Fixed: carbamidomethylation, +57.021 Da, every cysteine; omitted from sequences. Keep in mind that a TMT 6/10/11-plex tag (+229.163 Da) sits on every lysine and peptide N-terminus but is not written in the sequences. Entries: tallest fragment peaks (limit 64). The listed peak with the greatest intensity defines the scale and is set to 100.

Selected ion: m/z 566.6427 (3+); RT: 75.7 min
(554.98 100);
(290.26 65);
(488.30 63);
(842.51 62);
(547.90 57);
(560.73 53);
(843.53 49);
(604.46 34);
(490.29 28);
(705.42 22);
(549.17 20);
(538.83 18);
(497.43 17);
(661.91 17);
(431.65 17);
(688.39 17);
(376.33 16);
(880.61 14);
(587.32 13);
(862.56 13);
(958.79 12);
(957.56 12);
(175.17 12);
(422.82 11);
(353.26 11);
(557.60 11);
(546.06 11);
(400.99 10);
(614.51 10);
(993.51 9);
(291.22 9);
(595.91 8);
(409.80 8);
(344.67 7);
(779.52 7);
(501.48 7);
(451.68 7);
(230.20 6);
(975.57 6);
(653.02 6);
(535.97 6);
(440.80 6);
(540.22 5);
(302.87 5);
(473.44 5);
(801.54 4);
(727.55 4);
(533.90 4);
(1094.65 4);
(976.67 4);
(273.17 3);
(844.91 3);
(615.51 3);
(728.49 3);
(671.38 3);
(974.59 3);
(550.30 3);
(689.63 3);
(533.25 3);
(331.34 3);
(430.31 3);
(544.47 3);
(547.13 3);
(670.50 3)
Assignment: TMDTTTLTNNK
Certainty: 0.99
Next best: -
Calculated monoisotopic mass: 1696.9071 Da; Error: -0.5 ppm; Share of listed intensity explained: 49%; Backbone bonds with an ion: 7 of 10; Species: Paratrimastix pyriformis; Order taken from the database: M2-T5
Assignments: 302.87 is y(3) 2+; 331.34 is b(1); 353.26 is y(4) 2+; 376.33 is y(1); 400.99 is y(5)-H2O 2+; 409.80 is y(5) 2+; 440.80 is b(6) 2+; 488.30 is b(7)-H2O 2+; 490.29 is y(2); 497.43 is b(7) 2+; 538.83 is b(8)-H2O 2+; 547.90 is b(8) 2+; 560.73 is prec-H2O 3+; 587.32 is y(3)-NH3; 595.91 is b(9)-H2O 2+; 604.46 is y(3); 653.02 is b(10)-H2O 2+; 661.91 is b(10) 2+; 688.39 is y(4)-NH3; 705.42 is y(4); 779.52 is b(5); 801.54 is y(5)-NH3; 862.56 is b(6)-H2O; 880.61 is b(6); 975.57 is b(7)-H2O; 976.67 is b(7)-H2O isotope; 993.51 is b(7); 1094.65 is b(8)

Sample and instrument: The sample under study is from Paratrimastix pyriformis. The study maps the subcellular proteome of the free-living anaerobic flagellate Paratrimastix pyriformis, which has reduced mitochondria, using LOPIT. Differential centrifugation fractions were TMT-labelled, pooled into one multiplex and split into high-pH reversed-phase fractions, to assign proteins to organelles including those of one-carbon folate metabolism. enzyme=trypsin. Instrument: Orbitrap Fusion, CID. Fragment masses are of low resolution, good to about 0.5 m/z.